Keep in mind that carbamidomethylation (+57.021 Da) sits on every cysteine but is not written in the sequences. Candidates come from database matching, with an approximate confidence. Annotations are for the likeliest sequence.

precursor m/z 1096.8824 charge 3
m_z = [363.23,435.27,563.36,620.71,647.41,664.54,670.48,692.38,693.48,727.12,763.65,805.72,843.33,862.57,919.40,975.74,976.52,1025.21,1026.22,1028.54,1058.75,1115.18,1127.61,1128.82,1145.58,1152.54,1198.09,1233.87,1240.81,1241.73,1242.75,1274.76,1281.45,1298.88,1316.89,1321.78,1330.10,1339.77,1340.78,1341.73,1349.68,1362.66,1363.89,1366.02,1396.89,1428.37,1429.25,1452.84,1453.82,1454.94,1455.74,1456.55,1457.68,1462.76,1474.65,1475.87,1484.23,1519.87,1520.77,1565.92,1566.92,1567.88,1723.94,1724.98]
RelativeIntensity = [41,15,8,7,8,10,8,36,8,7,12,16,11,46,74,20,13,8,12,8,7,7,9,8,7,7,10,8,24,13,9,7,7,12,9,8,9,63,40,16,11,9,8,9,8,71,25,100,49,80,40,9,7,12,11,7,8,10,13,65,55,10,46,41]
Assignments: 363.23 [y3], 563.36 [y5], 670.48 [b14^2], 692.38 [y6], 693.48 [y6 isotope], 727.12 [b15^2], 763.65 [y13^2], 805.72 [y7], 862.57 [y15^2], 919.40 [y8 or y16^2], 975.74 [y17^2], 1025.21 [y18^2], 1028.54 [b11], 1127.61 [b12], 1233.87 [b24-H2O^2], 1240.81 [b13], 1241.73 [b13 isotope], 1321.78 [b14-H2O], 1339.77 [b14], 1340.78 [b14 isotope], 1362.66 [y12], 1452.84 [b15], 1453.82 [b15 isotope], 1454.94 [b28-H2O^2], 1565.92 [b16], 1566.92 [b16 isotope], 1723.94 [y15], 1724.98 [y15 isotope]
Best candidate: AGEPMGADLGEVLVIIPTYNEAENIETVTSR
Conf.: good
Next best: -
Molecular formula: C142H230N36O51S | Matched intensity: 67% | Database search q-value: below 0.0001 | Neutral mass: 3287.625 Da | Residues the ladder does not order: A1-E11, P17-T18, N20-N24, T27-V28, T29-R31

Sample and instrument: The sample analysed here came from Cutibacterium granulosum DSM 20700. Peptides were produced with trypsin as the protease. Data were collected with CID fragmentation on Orbitrap Fusion Lumos. Fragment m/z values are accurate only to about 0.5.